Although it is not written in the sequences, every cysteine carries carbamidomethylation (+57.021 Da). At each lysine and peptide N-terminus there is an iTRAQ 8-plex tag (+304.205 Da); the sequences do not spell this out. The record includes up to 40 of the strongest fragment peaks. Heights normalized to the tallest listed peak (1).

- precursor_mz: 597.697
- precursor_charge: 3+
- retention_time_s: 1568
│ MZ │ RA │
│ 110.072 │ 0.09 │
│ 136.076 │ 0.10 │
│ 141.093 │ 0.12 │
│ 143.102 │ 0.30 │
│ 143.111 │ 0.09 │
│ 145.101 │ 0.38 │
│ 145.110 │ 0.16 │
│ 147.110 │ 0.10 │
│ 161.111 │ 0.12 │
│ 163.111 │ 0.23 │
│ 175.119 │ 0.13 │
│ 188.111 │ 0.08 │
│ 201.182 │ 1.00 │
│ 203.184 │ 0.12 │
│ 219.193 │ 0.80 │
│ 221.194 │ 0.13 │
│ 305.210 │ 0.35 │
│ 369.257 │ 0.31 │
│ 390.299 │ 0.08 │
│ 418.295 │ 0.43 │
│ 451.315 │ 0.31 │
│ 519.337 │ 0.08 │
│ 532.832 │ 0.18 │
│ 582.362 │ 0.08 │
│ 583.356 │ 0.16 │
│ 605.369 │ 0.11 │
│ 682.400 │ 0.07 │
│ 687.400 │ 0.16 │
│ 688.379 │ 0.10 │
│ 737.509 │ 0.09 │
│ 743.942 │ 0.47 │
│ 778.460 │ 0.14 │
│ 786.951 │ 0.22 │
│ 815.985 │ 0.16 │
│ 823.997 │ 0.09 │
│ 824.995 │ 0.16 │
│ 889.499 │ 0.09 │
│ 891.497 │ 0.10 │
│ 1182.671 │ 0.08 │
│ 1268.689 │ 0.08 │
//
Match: ITKEEMK (confidence 90%)
Mods: only the fixed ones; Molecular formula: C58[13C]21H139N18[15N]3O22S; Theoretical neutral mass: 1790.0740 Da; Share of listed intensity explained: 20%; Protein match: Ankyrin-2-like (C7M84_009642, A0A423T6A9); Protein positions: 1710-1716; Species: Penaeus vannamei; Neutral mass: 1790.069 Da; Order not shown by the fragments: K3-E5
Ion assignments: 305.210 (tag ion), 390.299 (a1), 418.295 (b1), 451.315 (y1), 519.337 (b2), 582.362 (y2), 605.369 (b5²⁺), 687.400 (y6²⁺)

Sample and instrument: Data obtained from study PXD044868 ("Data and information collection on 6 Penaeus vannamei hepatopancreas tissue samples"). Source organism: Penaeus vannamei. Sample details: material: hepatopancreas; treatment: white spot syndrome virus infection; time: 12 h post infection. The sample was digested using trypsin. MS/MS acquired on Q Exactive HF.